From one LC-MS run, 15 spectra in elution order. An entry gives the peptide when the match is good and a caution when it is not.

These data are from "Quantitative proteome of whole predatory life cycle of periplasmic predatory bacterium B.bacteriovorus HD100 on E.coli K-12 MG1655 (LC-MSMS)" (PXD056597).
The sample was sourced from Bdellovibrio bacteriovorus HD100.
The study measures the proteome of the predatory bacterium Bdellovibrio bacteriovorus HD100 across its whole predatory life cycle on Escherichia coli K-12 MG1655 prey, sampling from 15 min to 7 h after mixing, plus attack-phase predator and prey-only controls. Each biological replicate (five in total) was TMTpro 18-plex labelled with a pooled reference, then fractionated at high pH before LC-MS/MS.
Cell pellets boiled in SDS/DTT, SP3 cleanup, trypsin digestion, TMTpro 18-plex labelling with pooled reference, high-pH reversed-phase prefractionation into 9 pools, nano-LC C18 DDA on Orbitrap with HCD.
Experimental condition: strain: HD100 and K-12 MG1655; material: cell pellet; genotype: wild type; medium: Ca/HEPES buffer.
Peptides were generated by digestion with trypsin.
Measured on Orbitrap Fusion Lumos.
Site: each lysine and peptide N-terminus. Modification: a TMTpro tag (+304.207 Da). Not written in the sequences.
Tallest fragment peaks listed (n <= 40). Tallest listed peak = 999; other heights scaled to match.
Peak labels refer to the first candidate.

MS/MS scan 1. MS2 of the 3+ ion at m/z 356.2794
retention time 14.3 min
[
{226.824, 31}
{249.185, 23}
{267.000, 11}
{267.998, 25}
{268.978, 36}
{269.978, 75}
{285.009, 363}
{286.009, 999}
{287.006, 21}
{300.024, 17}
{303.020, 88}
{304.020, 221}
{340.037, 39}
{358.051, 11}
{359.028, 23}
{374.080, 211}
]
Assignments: nothing assigned
Interpretation: none found

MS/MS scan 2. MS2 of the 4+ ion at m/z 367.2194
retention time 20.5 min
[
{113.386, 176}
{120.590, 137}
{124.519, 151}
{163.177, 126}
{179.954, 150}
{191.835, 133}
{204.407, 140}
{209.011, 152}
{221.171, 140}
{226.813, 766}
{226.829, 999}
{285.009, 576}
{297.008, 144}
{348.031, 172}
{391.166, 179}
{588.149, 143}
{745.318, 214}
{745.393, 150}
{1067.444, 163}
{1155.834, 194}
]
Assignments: nothing assigned
Interpretation: not identified

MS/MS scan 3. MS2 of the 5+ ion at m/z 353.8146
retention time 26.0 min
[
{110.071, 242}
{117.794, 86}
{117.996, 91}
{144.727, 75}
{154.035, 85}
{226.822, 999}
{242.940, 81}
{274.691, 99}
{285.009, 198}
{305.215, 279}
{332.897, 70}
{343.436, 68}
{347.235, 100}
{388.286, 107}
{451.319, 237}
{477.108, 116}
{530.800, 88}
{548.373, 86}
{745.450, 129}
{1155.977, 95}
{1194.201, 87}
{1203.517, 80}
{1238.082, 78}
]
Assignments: nothing assigned
Interpretation: unknown

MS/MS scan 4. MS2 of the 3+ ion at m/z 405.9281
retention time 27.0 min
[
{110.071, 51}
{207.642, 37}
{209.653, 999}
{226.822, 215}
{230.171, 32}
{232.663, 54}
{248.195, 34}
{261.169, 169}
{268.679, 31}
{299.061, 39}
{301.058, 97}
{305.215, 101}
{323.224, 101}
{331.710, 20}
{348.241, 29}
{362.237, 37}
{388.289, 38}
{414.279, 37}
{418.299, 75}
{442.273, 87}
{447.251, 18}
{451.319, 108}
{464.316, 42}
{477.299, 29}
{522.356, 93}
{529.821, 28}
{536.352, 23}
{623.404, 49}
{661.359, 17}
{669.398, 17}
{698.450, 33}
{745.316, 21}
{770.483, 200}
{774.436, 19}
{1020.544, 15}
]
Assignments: nothing assigned
Interpretation: no peptide assigned

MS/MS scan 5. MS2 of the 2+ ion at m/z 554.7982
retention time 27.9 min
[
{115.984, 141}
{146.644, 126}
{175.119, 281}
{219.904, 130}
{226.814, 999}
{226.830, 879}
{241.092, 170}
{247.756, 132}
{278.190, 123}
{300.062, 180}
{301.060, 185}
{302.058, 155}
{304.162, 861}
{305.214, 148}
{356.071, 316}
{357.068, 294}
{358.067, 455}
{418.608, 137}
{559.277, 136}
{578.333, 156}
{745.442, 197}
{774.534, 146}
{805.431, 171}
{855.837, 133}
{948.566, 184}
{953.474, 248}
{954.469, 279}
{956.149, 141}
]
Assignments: nothing assigned
Interpretation: unknown

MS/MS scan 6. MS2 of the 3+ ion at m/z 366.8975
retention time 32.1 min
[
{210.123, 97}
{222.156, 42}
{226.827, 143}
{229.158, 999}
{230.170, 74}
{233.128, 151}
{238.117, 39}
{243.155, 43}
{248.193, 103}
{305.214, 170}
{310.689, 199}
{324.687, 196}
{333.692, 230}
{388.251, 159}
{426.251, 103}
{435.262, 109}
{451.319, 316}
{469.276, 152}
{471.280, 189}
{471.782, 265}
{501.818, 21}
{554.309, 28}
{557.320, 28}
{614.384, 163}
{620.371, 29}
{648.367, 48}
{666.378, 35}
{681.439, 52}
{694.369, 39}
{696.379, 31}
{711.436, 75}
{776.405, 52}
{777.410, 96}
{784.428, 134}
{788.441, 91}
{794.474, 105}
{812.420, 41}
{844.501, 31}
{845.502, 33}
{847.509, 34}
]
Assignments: nothing assigned
Interpretation: no reliable match

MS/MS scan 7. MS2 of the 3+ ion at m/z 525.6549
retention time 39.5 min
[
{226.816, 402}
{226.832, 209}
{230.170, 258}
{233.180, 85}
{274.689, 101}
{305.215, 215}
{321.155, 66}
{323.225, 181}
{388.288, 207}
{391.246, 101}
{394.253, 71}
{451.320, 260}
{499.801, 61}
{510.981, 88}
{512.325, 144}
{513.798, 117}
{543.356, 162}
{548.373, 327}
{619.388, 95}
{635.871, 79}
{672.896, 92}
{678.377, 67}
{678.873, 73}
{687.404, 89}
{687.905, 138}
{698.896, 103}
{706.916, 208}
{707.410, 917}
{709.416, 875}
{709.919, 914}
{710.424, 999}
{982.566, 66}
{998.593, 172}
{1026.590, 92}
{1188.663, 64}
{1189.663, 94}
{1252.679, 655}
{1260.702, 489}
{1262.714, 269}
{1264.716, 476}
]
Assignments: nothing assigned
Interpretation: unknown

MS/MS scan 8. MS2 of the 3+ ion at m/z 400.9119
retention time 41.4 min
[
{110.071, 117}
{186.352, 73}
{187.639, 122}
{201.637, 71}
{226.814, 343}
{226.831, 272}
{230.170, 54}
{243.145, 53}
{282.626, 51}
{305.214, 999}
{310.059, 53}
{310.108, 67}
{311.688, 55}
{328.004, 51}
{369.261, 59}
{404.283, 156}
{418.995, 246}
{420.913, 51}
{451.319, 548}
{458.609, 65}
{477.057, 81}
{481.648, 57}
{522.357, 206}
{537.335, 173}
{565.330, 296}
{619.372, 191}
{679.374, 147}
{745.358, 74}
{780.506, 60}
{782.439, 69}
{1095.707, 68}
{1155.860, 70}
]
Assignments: nothing assigned
Interpretation: unidentified

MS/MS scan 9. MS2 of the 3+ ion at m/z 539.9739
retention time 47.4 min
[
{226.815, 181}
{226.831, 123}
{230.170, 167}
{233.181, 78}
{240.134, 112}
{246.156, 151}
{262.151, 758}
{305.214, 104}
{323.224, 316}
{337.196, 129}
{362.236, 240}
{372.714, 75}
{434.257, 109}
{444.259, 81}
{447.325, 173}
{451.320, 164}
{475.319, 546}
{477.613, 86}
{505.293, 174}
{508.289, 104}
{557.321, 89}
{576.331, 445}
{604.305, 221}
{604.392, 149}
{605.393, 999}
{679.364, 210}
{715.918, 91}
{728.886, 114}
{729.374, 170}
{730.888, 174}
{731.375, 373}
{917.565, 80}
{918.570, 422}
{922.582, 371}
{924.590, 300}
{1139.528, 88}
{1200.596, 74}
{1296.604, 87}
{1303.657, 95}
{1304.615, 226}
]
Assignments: nothing assigned
Interpretation: unassigned

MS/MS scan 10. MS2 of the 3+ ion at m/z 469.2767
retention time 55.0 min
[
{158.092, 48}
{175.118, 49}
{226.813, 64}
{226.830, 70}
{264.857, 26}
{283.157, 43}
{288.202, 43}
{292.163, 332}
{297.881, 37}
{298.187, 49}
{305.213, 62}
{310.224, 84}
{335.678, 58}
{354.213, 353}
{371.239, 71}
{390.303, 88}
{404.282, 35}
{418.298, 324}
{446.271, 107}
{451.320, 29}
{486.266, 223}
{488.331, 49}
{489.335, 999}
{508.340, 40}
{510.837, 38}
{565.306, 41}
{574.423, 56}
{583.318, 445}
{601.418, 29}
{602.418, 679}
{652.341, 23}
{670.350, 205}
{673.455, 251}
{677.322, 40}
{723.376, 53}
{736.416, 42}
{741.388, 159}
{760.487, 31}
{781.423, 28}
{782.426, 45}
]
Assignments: nothing assigned
Interpretation: unknown

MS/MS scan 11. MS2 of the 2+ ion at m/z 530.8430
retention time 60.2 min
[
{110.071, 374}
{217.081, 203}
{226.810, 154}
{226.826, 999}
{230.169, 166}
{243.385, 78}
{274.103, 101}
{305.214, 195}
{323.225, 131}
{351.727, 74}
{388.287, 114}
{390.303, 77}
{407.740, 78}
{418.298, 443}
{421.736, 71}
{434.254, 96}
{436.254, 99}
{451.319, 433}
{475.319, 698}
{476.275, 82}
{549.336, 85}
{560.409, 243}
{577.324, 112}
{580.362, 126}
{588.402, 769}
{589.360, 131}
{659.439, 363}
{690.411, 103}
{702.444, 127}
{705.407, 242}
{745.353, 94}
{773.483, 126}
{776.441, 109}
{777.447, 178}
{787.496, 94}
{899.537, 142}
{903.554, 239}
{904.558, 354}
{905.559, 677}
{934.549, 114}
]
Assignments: nothing assigned
Interpretation: no peptide assigned

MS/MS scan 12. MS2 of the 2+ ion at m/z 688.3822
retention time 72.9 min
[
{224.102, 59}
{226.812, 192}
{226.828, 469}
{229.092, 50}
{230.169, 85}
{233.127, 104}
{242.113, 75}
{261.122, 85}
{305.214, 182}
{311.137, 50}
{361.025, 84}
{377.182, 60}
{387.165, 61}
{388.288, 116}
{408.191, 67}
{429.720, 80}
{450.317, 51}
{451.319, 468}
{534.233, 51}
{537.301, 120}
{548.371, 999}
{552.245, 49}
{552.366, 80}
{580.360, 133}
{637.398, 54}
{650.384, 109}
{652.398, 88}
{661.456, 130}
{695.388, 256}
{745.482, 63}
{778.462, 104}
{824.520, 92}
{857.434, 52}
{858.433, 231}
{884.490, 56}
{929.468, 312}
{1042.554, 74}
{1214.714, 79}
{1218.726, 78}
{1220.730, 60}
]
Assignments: nothing assigned
Interpretation: unassigned

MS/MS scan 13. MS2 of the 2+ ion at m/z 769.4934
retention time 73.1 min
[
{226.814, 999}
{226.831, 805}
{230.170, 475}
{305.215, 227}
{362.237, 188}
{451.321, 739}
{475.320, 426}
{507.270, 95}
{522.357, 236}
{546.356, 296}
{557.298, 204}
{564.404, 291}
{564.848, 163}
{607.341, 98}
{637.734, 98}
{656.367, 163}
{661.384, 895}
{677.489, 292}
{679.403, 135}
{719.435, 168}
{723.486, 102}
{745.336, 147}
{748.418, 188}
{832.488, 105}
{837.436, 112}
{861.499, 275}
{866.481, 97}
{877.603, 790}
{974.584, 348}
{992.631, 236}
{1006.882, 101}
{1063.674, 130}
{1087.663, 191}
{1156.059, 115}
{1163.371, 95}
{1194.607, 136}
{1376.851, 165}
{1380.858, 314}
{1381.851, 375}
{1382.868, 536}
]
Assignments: nothing assigned
Interpretation: unidentified

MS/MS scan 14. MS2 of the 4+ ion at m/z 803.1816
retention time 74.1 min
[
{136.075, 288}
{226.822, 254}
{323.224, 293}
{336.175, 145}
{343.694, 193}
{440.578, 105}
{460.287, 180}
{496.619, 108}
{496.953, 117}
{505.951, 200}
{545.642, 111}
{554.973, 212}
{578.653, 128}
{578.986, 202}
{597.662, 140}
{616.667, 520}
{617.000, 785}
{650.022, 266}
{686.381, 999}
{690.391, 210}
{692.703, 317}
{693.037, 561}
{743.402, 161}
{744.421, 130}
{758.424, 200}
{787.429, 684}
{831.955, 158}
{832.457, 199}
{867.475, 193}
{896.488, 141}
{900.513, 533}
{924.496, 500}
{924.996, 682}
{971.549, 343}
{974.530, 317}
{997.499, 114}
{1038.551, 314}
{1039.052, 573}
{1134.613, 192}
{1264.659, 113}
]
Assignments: nothing assigned
Interpretation: not identified

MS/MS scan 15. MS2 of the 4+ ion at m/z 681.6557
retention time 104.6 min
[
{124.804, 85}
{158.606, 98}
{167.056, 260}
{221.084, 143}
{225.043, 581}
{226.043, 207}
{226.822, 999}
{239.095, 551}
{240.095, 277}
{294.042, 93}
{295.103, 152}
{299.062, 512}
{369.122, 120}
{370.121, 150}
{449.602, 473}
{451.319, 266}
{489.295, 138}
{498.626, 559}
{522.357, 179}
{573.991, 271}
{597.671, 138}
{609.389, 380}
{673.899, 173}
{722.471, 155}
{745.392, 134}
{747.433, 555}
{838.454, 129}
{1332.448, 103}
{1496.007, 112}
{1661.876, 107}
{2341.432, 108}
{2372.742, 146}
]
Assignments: nothing assigned
Interpretation: unassigned